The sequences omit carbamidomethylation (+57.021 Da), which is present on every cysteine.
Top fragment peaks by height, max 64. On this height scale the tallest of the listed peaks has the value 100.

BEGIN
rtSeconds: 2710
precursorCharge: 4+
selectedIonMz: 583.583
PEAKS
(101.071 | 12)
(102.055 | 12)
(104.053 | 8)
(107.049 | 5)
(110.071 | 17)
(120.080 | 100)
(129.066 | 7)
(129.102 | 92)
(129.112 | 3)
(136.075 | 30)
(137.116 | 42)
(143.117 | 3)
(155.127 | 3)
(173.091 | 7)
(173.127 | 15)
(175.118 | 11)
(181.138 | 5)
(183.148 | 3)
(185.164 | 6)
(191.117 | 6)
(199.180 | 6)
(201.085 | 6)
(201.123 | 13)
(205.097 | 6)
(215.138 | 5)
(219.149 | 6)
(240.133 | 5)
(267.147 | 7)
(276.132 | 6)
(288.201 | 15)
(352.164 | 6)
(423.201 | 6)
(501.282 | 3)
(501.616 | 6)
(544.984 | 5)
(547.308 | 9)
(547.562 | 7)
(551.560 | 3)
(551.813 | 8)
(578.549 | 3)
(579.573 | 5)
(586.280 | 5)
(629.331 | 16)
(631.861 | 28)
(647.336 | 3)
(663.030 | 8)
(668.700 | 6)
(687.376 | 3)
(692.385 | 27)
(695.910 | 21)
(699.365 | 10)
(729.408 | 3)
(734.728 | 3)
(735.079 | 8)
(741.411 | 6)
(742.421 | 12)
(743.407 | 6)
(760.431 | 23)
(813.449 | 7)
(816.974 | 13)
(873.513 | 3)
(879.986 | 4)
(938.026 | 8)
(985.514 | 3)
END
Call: GAKAEEILEKGLKVREYELR 0.90
Modifications: none
Molecular formula: C103H175N29O32
Calculated mass: 2330.2958 Da
Matched intensity: 49%
Protein match: Large ribosomal subunit protein uL5 (RPL11, P62913)
Residues: 76-95
Measured neutral mass: 2330.303 Da
Residues whose order the peaks leave open: G1-A2, G11-E18
Peak annotations:
175.118 y1 +R
288.201 y2 +L
631.861 y10^2
695.910 y11^2 +K
760.431 y12^2 +E
816.974 y13^2 +L
544.984 y13^3
873.513 y14^2 +I
938.026 y15^2 +E
668.700 y16^3 +E
692.385 y17^3 +A
735.079 y18^3 +K
551.560 y18^4
129.066 b2 +GA
586.280 b6
699.365 b7 +I
240.133 b3-NH3
120.080 b3-H2O^2
101.071 a2
173.091 int. AE-CO
201.085 int. AE
102.055 imm. E
129.112 imm. R
136.075 imm. Y

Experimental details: The sample analysed here came from Homo sapiens. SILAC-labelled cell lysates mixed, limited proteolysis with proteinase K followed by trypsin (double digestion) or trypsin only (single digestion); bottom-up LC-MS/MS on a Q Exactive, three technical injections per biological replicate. Experimental condition: material: cell lysate; method: SILAC, Q Exactive; silac pair: MCF-10A vs MCF-7. Protease: trypsin. Fragmentation: HCD.